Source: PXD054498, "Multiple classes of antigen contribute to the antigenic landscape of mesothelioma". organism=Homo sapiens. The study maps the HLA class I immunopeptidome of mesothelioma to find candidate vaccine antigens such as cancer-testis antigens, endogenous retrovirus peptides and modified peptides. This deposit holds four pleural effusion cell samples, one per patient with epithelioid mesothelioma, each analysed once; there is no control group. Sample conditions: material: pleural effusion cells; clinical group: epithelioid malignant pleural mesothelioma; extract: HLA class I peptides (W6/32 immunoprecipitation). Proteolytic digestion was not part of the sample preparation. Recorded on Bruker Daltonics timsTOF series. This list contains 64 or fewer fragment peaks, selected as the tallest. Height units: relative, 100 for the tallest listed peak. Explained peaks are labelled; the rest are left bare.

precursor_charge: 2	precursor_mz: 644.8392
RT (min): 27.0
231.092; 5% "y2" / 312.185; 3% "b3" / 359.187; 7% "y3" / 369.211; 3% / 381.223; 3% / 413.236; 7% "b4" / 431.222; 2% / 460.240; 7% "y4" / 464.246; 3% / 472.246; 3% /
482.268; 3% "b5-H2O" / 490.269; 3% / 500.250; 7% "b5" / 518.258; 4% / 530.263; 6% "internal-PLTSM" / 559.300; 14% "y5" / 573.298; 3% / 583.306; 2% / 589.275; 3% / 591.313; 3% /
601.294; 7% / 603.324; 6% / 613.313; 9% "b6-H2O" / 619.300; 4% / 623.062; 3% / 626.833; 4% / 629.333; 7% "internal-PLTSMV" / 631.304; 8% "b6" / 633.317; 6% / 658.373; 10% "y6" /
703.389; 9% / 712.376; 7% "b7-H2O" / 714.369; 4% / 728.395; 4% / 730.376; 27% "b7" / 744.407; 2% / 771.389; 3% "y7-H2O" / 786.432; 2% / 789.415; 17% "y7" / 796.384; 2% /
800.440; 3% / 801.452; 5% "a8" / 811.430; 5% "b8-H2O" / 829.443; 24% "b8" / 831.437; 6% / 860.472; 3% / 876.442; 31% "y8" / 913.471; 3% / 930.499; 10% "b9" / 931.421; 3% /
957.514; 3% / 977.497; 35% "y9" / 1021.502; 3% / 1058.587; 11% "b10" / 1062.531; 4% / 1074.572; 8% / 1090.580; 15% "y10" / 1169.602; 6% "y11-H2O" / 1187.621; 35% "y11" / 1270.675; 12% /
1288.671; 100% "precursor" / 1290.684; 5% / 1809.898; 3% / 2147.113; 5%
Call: TPLTSMVVTKPD
How sure: near certain, 99%
Modifications: none; Formula: C56H97N13O19S; Monoisotopic mass: 1287.6744 Da; Intensity explained: 74%; Cleavages seen: 10 of 11; Precursor neutral mass: 1287.664 Da; Stretches of unproven order: P11-D12